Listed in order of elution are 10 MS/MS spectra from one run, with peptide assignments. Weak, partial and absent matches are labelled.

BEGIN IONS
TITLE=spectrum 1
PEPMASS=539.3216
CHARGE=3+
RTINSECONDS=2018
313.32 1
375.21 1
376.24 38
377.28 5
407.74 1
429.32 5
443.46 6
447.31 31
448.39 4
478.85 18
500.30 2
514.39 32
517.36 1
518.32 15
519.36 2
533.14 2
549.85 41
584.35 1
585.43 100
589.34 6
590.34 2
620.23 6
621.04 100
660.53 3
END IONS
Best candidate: (+229.16)-SAAAAAAAAAAAAAK(+229.16)
Confidence: 90%
Not ruled out: none close
Cleavages seen: 6 of 14
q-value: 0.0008
Peptide ends: one end was not made by the enzyme
Peaks accounted for:
376.24 y1
377.28 y1 isotope
429.32 y2-H2O
443.46 b9++
447.31 y2
448.39 y2 isotope
478.85 b10++
500.30 y3-H2O
514.39 b11++
518.32 y3
519.36 y3 isotope
549.85 b12++
585.43 b13++
589.34 y4
590.34 y4 isotope
621.04 b14++
660.53 y5

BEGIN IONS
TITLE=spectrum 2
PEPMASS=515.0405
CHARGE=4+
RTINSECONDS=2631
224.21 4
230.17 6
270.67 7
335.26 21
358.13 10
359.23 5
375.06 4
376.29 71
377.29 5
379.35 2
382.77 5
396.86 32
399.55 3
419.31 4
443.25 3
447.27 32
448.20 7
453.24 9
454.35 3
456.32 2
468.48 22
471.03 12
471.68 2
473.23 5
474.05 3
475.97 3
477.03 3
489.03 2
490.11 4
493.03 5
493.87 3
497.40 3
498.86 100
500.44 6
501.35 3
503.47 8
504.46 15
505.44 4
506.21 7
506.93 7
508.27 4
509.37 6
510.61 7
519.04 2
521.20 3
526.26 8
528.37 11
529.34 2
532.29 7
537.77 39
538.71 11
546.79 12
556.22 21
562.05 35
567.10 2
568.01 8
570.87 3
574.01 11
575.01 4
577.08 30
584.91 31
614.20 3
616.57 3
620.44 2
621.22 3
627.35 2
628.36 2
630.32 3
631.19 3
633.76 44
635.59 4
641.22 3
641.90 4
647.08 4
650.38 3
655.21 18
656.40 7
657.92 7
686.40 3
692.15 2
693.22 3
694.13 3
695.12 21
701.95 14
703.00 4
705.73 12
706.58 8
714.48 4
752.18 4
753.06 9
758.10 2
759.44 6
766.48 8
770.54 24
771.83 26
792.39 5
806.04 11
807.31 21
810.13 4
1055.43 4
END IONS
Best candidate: (+229.16)-QPAEHLQLLEEAAK(+229.16) + a sodium ion in place of a proton (+21.982 Da) (site open)
Confidence: 90%
Not ruled out: none close
Peaks accounted for:
335.26 y4++
358.13 b1
376.29 y1
377.29 y1 isotope
396.86 b5++
447.27 y2
448.20 y2 isotope
453.24 b6++
468.48 y10+++
526.26 b3
574.01 b8++
577.08 y8++
633.76 y9++
655.21 b4
656.40 b4 isotope
695.12 b10++
701.95 y10++
766.48 y11++
770.54 b11++
792.39 b5
806.04 b12++

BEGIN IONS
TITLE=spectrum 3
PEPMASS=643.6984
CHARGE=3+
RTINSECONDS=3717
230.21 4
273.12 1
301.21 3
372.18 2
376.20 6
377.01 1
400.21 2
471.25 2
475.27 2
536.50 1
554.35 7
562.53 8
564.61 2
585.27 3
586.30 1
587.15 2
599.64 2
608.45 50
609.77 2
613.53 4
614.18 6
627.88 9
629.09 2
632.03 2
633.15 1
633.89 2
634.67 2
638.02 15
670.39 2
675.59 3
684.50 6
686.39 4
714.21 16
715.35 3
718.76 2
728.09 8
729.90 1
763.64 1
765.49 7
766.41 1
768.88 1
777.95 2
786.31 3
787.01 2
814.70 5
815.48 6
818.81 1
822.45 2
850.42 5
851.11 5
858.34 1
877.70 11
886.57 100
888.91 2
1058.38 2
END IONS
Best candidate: not identified

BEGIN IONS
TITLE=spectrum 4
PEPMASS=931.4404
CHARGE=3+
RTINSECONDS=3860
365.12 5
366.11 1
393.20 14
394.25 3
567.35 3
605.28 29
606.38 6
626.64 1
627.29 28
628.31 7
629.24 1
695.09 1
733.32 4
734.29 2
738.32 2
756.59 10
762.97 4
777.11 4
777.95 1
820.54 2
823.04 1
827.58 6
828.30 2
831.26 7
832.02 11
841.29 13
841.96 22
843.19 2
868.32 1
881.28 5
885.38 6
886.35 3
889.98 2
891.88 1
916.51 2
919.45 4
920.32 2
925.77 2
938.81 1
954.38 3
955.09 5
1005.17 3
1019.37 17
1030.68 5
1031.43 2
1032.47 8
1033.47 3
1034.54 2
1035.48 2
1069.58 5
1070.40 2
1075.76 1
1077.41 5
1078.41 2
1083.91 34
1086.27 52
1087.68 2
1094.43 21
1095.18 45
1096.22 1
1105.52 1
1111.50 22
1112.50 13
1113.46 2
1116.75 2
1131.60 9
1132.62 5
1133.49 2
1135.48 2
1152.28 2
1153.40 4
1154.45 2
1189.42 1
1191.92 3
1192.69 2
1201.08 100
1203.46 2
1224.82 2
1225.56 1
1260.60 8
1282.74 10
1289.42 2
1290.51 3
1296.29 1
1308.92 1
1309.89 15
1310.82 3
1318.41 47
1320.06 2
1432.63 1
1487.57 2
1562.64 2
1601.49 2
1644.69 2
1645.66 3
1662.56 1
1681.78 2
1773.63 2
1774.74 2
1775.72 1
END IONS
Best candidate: not identified

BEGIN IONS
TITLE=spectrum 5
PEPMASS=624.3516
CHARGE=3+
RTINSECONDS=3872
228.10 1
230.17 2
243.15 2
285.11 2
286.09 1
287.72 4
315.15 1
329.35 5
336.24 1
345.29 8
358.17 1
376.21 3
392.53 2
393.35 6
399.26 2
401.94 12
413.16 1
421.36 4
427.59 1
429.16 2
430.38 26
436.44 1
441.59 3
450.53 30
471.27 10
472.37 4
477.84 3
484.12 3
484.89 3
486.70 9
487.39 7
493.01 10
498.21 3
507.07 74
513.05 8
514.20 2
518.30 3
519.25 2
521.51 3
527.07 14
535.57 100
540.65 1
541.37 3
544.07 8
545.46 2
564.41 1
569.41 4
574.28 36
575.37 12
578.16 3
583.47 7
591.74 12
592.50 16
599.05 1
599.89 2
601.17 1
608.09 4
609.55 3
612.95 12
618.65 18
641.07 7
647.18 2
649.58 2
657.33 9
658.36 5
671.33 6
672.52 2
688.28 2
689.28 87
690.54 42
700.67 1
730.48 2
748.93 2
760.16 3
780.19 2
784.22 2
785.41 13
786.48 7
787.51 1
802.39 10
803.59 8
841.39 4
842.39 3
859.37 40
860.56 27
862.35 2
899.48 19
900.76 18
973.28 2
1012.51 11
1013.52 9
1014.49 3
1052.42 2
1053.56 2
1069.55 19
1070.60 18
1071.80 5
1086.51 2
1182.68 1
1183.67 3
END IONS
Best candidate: (+229.16)-QIWQNLGLDDT(-18.01)K(+229.16)
Confidence: 80%
Not ruled out: (+229.16)-QIWQNLGLDD(-18.01)TK(+229.16) (prob. 5%)
Peaks accounted for for the leading candidate:
230.17 y2++
287.72 y3++
345.29 y4++
376.21 y1
401.94 y5++
430.38 y6++
471.27 b2
472.37 b2 isotope
486.70 y7++
507.07 b6++
535.57 b7++
544.07 y8++
574.28 y3
575.37 y3 isotope
591.74 b8++
618.65 prec-H2O+++
657.33 b3
658.36 b3 isotope
671.33 y4-H2O
672.52 y4-H2O isotope
689.28 y4
785.41 b4
786.48 b4 isotope
802.39 y5
841.39 y6-H2O
859.37 y6
860.56 y6 isotope
899.48 b5
1012.51 b6
1013.52 b6 isotope
1069.55 b7
1086.51 y8
1182.68 b8

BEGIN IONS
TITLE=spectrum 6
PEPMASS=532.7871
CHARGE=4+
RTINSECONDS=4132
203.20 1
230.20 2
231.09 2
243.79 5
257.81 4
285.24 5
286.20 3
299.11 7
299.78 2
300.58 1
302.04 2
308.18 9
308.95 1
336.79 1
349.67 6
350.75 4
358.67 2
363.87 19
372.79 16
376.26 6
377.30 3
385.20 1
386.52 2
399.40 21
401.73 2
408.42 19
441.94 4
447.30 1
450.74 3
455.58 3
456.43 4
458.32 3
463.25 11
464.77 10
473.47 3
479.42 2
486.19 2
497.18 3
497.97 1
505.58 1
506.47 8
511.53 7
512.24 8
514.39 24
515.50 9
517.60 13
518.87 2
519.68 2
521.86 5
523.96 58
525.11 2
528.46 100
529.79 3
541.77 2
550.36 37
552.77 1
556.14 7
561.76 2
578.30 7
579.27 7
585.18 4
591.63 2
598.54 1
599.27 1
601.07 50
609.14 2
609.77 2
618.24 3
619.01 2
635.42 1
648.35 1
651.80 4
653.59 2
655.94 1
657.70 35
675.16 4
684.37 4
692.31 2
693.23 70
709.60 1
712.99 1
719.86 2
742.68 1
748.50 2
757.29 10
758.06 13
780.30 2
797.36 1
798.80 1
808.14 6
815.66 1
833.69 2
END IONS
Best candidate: (+229.16)-FHTEALTALLSDDSK(+229.16), carrying a sodium ion in place of a proton (+21.982 Da) at an undetermined site
Confidence: 90%
Not ruled out: none close
Peaks accounted for:
308.18 b3++
363.87 b4-H2O++
372.79 b4++
376.26 y1
408.42 b5++
463.25 y2
464.77 b6++
514.39 b2
528.46 prec-H2O++++
550.36 y8++
578.30 y3
601.07 y9++
657.70 y10++
693.23 y11++
757.29 y12++
808.14 y13++

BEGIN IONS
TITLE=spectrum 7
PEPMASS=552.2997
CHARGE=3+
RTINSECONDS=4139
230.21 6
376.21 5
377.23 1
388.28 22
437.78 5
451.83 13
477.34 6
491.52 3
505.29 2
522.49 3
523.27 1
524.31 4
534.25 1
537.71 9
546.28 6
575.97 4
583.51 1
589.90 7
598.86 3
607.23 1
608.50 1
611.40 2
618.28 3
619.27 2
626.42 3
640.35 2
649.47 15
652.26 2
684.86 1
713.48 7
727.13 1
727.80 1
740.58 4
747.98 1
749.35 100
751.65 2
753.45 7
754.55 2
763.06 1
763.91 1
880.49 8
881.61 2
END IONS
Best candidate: (+229.16)-GFAFVEFETK(+229.16) with a sodium ion in place of a proton (+21.982 Da); the site is not settled
Confidence: 40%
Not ruled out: none close
Peaks accounted for:
451.83 b6++
575.97 y7++
589.90 b8++
753.45 y4
754.55 y4 isotope

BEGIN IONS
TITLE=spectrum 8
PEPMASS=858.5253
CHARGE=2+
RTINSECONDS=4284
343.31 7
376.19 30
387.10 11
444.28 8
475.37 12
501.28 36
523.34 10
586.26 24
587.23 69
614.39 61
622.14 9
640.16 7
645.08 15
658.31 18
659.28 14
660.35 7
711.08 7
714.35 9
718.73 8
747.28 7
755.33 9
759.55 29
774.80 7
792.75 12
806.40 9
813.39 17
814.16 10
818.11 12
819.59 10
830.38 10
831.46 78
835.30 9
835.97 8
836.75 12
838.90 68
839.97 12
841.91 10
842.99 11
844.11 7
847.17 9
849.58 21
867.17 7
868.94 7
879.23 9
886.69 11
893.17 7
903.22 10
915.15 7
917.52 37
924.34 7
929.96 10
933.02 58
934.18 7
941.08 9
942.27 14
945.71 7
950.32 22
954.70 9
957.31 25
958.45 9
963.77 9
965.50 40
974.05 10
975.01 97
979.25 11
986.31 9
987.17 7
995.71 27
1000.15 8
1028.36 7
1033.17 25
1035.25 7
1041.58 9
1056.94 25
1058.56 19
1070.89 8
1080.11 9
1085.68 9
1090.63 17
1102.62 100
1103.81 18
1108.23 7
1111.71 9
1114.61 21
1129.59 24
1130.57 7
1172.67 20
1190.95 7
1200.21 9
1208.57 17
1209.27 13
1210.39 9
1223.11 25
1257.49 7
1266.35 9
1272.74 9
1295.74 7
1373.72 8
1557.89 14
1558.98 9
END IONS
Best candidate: (+229.16)-LTGLPFVTAPNK(+229.16)
Confidence: 99%
Not ruled out: none close
Cleavages seen: 7 of 11
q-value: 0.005
Peptide ends: one end was not made by the enzyme
Peaks accounted for:
343.31 b1
376.19 y1
444.28 b2
501.28 b3
586.26 a4
587.23 y3
614.39 b4
658.31 y4
849.58 prec-H2O++
1058.56 b8
1102.62 y8
1103.81 y8 isotope
1129.59 b9
1130.57 b9 isotope
1208.57 b10-H2O
1272.74 y10
1373.72 y11

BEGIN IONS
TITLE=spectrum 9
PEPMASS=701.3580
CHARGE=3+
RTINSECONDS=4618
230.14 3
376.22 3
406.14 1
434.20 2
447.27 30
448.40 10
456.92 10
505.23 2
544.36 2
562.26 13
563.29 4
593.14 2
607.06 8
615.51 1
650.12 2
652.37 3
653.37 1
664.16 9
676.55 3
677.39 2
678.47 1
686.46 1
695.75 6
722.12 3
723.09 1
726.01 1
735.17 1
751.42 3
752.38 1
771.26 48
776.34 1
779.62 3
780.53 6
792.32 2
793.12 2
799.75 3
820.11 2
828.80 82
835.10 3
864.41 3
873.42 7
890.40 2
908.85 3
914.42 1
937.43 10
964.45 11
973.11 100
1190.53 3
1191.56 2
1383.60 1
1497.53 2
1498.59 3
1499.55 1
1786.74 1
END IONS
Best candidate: (+229.16)-GFAFVYFENVDDAK(+229.16) and a sodium ion in place of a proton (+21.982 Da), position not fixed by the fragments
Confidence: 90%
Not ruled out: none close
Peaks accounted for:
376.22 y1
447.27 y2
448.40 y2 isotope
562.26 y3
563.29 y3 isotope
607.06 b8++
652.37 b4
653.37 b4 isotope
664.16 b9++
676.55 y9++
751.42 b5
752.38 b5 isotope
771.26 b11++
799.75 y11++
828.80 b12++
835.10 y12++
873.42 y6-NH3
908.85 y13++

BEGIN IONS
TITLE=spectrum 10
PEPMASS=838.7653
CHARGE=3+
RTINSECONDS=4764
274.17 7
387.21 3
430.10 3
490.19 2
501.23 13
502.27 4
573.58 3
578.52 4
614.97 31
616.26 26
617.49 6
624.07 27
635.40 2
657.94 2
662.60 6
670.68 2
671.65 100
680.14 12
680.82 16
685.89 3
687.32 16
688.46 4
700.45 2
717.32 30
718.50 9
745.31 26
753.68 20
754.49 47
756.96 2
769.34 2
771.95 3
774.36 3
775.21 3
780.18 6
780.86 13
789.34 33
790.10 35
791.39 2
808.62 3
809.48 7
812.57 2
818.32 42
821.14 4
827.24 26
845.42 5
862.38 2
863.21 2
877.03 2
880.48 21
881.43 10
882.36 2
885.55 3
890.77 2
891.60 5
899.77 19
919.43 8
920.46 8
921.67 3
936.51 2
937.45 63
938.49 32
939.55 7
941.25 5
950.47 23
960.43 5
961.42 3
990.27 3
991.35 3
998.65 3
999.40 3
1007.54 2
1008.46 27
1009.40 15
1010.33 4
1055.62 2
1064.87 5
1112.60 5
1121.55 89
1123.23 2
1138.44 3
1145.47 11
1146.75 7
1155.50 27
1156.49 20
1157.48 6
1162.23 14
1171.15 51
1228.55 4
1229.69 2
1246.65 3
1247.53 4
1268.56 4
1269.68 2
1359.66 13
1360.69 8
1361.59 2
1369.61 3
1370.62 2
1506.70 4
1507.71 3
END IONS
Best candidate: (+229.16)-SLAWSADGQTLFAGYTDNLVR
Confidence: 99%
Not ruled out: none close
Cleavages seen: 14 of 20
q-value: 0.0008
Peptide ends: one end was not made by the enzyme
Peaks accounted for:
274.17 y2
387.21 y3
501.23 y4 or b3
614.97 b10-H2O++
616.26 y5
624.07 b10++
680.82 b11++
687.32 b4
688.46 b4 isotope
717.32 y6
718.50 y6 isotope
745.31 b12-H2O++ or b12-NH3++
753.68 b12++
774.36 b5
780.86 b13-H2O++ or b13-NH3++
789.34 b13++
818.32 b14++
845.42 b6
880.48 y7
881.43 y7 isotope
899.77 b15++
919.43 y8-H2O
937.45 y8
938.49 y8 isotope
950.47 b16++
960.43 b7
961.42 b7 isotope
1008.46 y9
1009.40 y9 isotope
1121.55 b19++
1145.47 b9
1155.50 y10
1156.49 y10 isotope
1228.55 b10-H2O
1229.69 b10-H2O isotope
1246.65 b10
1268.56 y11
1269.68 y11 isotope
1359.66 b11
1360.69 b11 isotope
1369.61 y12
1370.62 y12 isotope
1506.70 b12
1507.71 b12 isotope

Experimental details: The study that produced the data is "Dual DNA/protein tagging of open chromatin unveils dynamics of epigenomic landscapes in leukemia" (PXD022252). Species of origin: Homo sapiens. Recorded for this sample: material: nuclear lysate; extract: streptavidin enrichment of biotin-tagged chromatin proteins. The digest was prepared with trypsin. Tandem mass spectra were obtained on LTQ Orbitrap by means of CID fragmentation. The fragment scans are low resolution (about ±0.5 m/z).